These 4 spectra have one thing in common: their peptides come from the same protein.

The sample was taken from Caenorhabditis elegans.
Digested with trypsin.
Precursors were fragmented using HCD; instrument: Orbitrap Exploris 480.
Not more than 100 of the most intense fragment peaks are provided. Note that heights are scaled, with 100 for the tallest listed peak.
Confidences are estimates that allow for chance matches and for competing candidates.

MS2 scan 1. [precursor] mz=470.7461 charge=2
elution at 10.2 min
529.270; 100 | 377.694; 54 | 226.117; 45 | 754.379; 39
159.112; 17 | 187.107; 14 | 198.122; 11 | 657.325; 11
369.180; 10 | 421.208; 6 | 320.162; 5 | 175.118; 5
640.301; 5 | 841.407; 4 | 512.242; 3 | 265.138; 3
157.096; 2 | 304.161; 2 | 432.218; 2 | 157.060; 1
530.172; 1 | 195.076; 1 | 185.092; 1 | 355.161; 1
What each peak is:
* 175.118 = y1
* 304.161 = y2
* 432.218 = y3
* 529.270 = y4
* 265.138 = y4²⁺
* 657.325 = y5
* 754.379 = y6
* 377.694 = y6²⁺
* 841.407 = y7
* 421.208 = y7²⁺
* 187.107 = b2
* 512.242 = y4-NH3
* 640.301 = y5-NH3
* 320.162 = y5-H2O²⁺
* 369.180 = y6-NH3²⁺
* 159.112 = a2
* 157.096 = internal SP-CO
* 185.092 = internal SP
* 198.122 = internal PQ-CO
* 226.117 = internal PQ
* 355.161 = internal PQE
Call: VSPQPQER, confident

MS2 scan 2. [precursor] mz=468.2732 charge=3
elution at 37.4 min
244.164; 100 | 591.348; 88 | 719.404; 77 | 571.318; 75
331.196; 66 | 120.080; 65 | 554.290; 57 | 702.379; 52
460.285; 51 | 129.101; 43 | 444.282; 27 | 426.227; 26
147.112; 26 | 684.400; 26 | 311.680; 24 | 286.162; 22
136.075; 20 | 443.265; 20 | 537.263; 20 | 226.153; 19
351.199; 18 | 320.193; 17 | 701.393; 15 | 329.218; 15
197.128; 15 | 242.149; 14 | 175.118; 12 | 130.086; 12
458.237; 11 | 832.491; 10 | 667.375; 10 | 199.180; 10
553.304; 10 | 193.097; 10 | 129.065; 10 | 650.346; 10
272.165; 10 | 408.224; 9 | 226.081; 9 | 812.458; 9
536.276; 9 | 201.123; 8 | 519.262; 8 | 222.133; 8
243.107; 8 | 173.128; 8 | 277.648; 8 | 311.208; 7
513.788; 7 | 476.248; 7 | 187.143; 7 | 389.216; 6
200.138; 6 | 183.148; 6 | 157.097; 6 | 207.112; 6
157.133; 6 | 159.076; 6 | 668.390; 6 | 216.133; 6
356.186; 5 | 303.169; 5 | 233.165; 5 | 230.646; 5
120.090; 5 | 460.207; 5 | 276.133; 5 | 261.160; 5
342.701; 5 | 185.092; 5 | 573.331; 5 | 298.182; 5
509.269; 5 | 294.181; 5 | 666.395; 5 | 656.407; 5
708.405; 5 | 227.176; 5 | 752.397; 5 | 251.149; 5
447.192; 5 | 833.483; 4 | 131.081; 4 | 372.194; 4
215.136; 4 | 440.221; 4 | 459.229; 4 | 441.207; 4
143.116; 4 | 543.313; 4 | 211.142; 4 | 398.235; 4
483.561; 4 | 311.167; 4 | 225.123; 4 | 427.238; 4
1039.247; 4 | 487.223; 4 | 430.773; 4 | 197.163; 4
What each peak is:
* 147.112 = y1
* 244.164 = y2
* 331.196 = y3
* 444.282 = y4
* 591.348 = y5
* 719.404 = y6
* 832.491 = y7
* 216.133 = b2
* 329.218 = b3
* 222.133 = b4²⁺
* 571.318 = b5
* 286.162 = b5²⁺
* 684.400 = b6
* 342.701 = b6²⁺
* 812.458 = b7
* 129.101 = y1-H2O
* 130.086 = y1-NH3
* 226.153 = y2-H2O
* 157.097 = y3-H2O²⁺
* 573.331 = y5-H2O
* 701.393 = y6-H2O
* 702.379 = y6-NH3
* 351.199 = y6-H2O²⁺
* 311.208 = b3-H2O
* 553.304 = b5-H2O
* 554.290 = b5-NH3
* 277.648 = b5-NH3²⁺
* 666.395 = b6-H2O
* 667.375 = b6-NH3
* 656.407 = a6
* 173.128 = internal SL-CO
* 185.092 = internal SP
* 201.123 = internal SL
* 233.165 = internal FL-CO
* 242.149 = internal QL
* 243.107 = internal NQ
* 261.160 = internal FL
* 276.133 = internal QF
* 389.216 = internal LQF
* 476.248 = internal QFLS
* 120.080 = immonium F
Call: KSLNQLQFLSPK, confident

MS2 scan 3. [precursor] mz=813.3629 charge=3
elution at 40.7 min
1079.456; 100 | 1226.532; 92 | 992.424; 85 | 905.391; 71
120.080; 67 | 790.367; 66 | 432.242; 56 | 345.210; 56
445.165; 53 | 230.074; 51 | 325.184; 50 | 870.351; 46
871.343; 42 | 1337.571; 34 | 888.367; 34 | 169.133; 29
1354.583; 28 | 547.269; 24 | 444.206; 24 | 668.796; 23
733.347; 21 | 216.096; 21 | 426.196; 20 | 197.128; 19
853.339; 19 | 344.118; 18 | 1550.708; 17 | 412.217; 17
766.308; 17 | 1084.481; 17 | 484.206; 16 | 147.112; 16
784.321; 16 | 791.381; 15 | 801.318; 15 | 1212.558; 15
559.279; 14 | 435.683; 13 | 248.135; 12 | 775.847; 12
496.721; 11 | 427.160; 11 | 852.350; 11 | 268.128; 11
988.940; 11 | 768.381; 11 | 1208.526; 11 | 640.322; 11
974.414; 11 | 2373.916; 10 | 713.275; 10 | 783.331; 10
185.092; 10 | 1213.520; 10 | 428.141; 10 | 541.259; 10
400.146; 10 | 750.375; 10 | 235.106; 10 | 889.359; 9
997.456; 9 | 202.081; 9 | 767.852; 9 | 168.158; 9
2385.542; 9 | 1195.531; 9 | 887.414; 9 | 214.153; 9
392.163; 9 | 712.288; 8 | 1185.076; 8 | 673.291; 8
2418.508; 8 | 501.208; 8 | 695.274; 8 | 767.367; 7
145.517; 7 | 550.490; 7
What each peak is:
* 147.112 = y1
* 345.210 = y3
* 432.242 = y4
* 547.269 = y5
* 733.347 = y6
* 790.367 = y7
* 905.391 = y8
* 992.424 = y9
* 496.721 = y9²⁺
* 1079.456 = y10
* 1226.532 = y11
* 1354.583 = y12
* 1550.708 = y14
* 775.847 = y14²⁺
* 997.456 = y19²⁺
* 230.074 = b2
* 344.118 = b3
* 445.165 = b4
* 888.367 = b9
* 1084.481 = b11
* 974.414 = y9-H2O
* 1208.526 = y11-H2O
* 1337.571 = y12-NH3
* 668.796 = y12-H2O²⁺
* 988.940 = y19-NH3²⁺
* 427.160 = b4-H2O
* 428.141 = b4-NH3
* 712.288 = b7-H2O
* 713.275 = b7-NH3
* 783.331 = b8-H2O
* 870.351 = b9-H2O
* 871.343 = b9-NH3
* 202.081 = a2
* 169.133 = internal PV-CO
* 185.092 = internal PS
* 197.128 = internal PV
* 216.096 = internal NT
* 235.106 = internal FS
* 325.184 = internal PVQ
* 412.217 = internal SPVQ
* 444.206 = internal PSTAS
* 541.259 = internal PSTASP
* 559.279 = internal PVQFS
* 120.080 = immonium F
Call: NDNTPSTASPVQFSSDGWDSPTK, confident

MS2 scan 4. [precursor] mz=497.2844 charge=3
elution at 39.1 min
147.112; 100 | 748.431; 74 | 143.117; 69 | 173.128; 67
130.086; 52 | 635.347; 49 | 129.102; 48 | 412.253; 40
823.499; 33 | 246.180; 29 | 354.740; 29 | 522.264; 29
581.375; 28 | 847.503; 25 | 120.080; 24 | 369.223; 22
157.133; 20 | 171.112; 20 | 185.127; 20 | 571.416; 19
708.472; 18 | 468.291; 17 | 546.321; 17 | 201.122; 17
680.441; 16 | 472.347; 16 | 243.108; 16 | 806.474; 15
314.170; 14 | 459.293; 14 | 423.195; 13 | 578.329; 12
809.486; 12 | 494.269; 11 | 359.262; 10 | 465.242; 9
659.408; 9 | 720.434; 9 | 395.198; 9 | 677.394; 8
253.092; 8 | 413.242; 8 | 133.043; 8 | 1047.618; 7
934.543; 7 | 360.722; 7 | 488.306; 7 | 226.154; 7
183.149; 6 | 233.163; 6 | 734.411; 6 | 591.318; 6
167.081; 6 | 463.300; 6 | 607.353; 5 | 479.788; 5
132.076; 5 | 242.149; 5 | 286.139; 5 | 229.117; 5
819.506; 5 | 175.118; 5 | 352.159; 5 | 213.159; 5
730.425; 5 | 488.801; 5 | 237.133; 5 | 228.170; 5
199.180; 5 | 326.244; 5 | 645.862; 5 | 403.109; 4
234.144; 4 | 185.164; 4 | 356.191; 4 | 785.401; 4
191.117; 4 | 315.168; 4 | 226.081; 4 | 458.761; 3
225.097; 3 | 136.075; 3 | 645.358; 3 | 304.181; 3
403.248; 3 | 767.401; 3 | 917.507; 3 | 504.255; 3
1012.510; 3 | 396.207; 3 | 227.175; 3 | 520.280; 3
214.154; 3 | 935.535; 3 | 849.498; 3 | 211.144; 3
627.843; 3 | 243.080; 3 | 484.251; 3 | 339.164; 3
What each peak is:
* 147.112 = y1
* 234.144 = y2
* 459.293 = y4
* 546.321 = y5
* 659.408 = y6
* 806.474 = y7
* 934.543 = y8
* 1047.618 = y9
* 645.358 = y11²⁺
* 201.122 = b2
* 315.168 = b3
* 129.102 = y1-H2O
* 130.086 = y1-NH3
* 917.507 = y8-NH3
* 458.761 = y8-H2O²⁺
* 173.128 = a2
* 356.191 = internal LNQ
* 484.251 = internal NQLQ
* 120.080 = immonium F
* 645.862 = y11²⁺ 13C
Call: SLNQLQFLSPKSK, confident

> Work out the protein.
Guanyl-specific ribonuclease pgl-3 (pgl-3, G5EBV6).

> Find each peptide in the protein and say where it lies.
KSLNQLQFLSPK (405-416), SLNQLQFLSPKSK (406-418), NDNTPSTASPVQFSSDGWDSPTK (526-548), VSPQPQER (572-579).

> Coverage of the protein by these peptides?
Sequence coverage is 6% (45 of 693 residues).